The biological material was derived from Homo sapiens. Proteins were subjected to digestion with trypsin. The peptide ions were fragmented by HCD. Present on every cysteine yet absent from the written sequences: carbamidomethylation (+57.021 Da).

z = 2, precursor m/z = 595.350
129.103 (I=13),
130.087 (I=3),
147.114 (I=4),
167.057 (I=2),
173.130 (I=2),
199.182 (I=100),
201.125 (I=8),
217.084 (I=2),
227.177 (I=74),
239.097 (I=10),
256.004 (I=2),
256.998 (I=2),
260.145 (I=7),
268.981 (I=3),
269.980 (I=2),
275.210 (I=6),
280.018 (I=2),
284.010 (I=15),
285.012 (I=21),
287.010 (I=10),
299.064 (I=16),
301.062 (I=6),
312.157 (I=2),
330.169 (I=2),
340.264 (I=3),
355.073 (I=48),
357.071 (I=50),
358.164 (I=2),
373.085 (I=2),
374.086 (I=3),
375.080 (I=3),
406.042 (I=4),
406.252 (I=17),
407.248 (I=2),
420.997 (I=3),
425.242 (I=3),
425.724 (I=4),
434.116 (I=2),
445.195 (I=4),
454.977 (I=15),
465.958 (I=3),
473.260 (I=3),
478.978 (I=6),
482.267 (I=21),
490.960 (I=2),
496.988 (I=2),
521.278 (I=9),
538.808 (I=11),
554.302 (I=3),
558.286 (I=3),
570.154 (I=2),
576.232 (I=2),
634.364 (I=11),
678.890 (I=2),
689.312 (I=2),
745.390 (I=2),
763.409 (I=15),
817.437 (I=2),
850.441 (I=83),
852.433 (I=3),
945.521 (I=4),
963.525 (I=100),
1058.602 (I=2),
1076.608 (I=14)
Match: LLLSELDMKK
Conf.: 0.99
Mods: none
Backbone bonds with an ion: 9 of 9
Source protein: Coiled-coil domain-containing protein 33 (CCDC33, Q8N5R6)
Residues: 695-704
Protein's organism: Homo sapiens
Precursor neutral mass: 1188.685 Da
Ions assigned:
- a2, 199.182
- y8, 963.525
- y7, 850.441
- b2, 227.177
- y8++, 482.267
- y3, 406.252
- y6, 763.409
- y9, 1076.608
- y1-H2O, 129.103
- y5, 634.364
- y9++, 538.808
- y4, 521.278
- LS internal, 201.125
- MK internal, 260.145
- y2, 275.210
- y7++, 425.724
- y1, 147.114
- SELD internal, 445.195
- y8-H2O, 945.521
- b3, 340.264
- y8-H2O++, 473.260
- y1-NH3, 130.087
- LSE internal, 330.169
- LSE-H2O internal, 312.157
- y6-H2O, 745.390
- ELD internal, 358.164
- y9-H2O, 1058.602
- LS-CO internal, 173.130
- SE internal, 217.084